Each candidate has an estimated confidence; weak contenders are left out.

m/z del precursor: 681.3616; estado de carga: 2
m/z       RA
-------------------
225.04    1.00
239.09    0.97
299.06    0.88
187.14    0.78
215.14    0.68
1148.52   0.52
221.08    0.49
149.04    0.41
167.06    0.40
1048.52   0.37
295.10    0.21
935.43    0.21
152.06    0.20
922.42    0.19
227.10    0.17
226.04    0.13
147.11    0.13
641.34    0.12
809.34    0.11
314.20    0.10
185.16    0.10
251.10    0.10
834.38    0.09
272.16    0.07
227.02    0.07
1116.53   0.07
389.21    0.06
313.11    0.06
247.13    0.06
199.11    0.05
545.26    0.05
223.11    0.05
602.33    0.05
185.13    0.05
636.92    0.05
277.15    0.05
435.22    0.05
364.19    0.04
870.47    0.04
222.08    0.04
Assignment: TLVITSENIDEK (prob. 0.90)
PTMs: none; Calculated mass: 1360.7086 Da; Matched intensity: 26%; Measured neutral mass: 1360.709 Da; Residues the ladder does not order: T1-L2, S6-E11
Fragment annotation:
- 147.11: y1+
- 187.14: a2+
- 215.14: b2+
- 314.20: b3+
- 834.38: y7+
- 935.43: y8+
- 1048.52: y9+

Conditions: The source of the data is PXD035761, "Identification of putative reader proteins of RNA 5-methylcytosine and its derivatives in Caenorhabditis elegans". Derived from Caenorhabditis elegans. RNA pulldown study to find proteins that read 5-methylcytosine (m5C) and its oxidised derivatives (hm5C, hm5Cm, f5C) in C. elegans. Biotinylated RNA baits carrying modified cytosines in single-strand, double-strand and loop contexts were incubated with whole-worm lysates from gravid adults, with beads-only and unmodified-C baits as controls, in biological triplicate. Conditions of this sample: material: whole worm lysate, RNA bait pulldown; time: gravid adult; medium: NGM plates with E. coli HB101. Enzymatic digestion was performed using trypsin. Data acquired on Q Exactive. Processing: isotope clusters collapsed and converted to charge 1; other peaks left as measured.